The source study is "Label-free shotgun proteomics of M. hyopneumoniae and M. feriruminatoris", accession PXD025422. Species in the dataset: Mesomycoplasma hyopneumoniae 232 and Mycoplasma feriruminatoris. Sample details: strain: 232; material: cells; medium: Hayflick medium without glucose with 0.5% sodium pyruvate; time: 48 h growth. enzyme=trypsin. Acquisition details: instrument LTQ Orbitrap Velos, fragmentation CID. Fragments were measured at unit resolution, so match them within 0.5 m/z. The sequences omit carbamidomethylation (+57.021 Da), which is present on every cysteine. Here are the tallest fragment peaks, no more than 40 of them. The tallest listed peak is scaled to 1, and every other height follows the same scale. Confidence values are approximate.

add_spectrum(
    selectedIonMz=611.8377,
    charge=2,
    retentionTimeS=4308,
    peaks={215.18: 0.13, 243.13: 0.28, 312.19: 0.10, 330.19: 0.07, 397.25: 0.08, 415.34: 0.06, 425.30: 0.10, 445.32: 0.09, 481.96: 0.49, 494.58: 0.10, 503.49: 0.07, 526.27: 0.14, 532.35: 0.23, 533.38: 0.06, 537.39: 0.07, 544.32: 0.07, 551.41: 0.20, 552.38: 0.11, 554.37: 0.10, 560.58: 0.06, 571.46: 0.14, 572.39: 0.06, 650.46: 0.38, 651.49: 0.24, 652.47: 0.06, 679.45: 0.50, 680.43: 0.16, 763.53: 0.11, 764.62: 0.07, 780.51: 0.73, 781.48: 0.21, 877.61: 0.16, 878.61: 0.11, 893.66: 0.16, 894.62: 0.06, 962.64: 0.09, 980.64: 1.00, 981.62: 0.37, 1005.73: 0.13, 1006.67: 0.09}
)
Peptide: IESLTFSNLAK (confidence 99%)
Modifications: none
Explained intensity: 73%
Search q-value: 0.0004
Precursor neutral mass: 1221.661 Da
Residues the ladder does not order: I1-E2, N8-L9, A10-K11
What each peak is:
215.18: a2
243.13: b2
312.19: b3-H2O
330.19: b3
415.34: a4
425.30: b4-H2O
445.32: y4
481.96: y9-H2O^2
526.27: b5-H2O
532.35: y5
533.38: y5+i
544.32: b5
679.45: y6
680.43: y6+i
763.53: y7-NH3
780.51: y7
781.48: y7+i
893.66: y8
894.62: y8+i
962.64: y9-H2O
980.64: y9
981.62: y9+i
1005.73: b9
1006.67: b9+i